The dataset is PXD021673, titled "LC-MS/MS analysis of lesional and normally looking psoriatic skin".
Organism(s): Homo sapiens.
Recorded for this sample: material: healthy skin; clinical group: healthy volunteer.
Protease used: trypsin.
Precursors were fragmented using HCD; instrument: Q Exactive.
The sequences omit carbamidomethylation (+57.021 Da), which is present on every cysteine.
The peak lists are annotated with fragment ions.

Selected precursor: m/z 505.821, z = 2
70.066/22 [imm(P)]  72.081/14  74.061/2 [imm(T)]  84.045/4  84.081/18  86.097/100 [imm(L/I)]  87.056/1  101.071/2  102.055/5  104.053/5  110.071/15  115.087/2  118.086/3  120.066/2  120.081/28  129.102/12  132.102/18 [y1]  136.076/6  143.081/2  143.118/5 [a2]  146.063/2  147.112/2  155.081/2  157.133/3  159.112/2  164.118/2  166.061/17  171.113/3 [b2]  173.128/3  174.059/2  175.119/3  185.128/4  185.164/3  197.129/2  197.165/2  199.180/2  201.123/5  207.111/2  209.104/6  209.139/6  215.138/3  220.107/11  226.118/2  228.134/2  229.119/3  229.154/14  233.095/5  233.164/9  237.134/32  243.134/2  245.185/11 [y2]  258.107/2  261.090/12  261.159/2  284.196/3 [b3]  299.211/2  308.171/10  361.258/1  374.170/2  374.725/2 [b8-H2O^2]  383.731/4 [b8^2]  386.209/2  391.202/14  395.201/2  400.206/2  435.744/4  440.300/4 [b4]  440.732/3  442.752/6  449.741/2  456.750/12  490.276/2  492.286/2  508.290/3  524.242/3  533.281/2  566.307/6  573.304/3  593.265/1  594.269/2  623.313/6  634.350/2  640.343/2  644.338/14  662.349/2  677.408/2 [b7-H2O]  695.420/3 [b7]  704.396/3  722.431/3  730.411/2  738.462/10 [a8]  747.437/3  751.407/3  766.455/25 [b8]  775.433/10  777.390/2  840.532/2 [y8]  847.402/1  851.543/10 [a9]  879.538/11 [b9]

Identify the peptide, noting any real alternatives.
GLLRPGTALI
Reliability: 98%

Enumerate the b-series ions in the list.
b2, b3, b4, b7, b8 and b9.

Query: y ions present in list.
y1, y2 and y8.

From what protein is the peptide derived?
Epiplakin (EPPK1, P58107), residues 633 to 642.